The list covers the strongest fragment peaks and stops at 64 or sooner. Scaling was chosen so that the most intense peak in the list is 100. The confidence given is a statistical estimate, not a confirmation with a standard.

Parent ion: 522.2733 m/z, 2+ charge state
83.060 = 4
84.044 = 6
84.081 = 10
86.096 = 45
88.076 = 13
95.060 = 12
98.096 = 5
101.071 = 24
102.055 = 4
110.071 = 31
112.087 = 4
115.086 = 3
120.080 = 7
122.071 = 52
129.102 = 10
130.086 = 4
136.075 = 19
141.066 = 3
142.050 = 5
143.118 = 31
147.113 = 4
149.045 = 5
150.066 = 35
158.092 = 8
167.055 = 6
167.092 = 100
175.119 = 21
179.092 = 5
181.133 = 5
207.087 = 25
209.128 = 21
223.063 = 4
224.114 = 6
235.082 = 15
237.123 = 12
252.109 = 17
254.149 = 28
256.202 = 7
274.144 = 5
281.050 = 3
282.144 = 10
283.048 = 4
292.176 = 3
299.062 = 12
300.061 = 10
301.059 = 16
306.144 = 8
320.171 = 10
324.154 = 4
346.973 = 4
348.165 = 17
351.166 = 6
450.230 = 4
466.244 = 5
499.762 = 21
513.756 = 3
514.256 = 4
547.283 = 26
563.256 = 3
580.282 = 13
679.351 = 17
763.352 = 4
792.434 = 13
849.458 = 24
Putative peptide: [Carbamidomethyl]-HGLVNAGYR
How sure: more likely than not, 70%
Runners-up: H[Carbamidomethyl]GLVNAGYR - less likely, 20%
Positional isomers that this scan does not fully resolve.
Observed mass: 1042.532 Da
Labelled peaks, assuming the first: 86.10 is L/I immonium, 110.07 is H immonium, 112.09 is R-NH3 immonium, 136.08 is Y immonium, 158.09 is y1-NH3, 167.09 is a1, 175.12 is y1, 224.11 is a2, 252.11 is b2, 320.17 is y2-H2O, 466.24 is y4, 513.76 is p-NH3++, 514.26 is p-NH3++ 13C, 563.26 is y5-NH3, 580.28 is y5, 679.35 is y6, 792.43 is y7, 849.46 is y8

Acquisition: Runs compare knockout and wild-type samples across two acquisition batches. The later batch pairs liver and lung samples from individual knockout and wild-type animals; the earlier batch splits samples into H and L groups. Sample details: genotype: wild type. The sample was digested using trypsin. The technique used to fragment the peptides was HCD.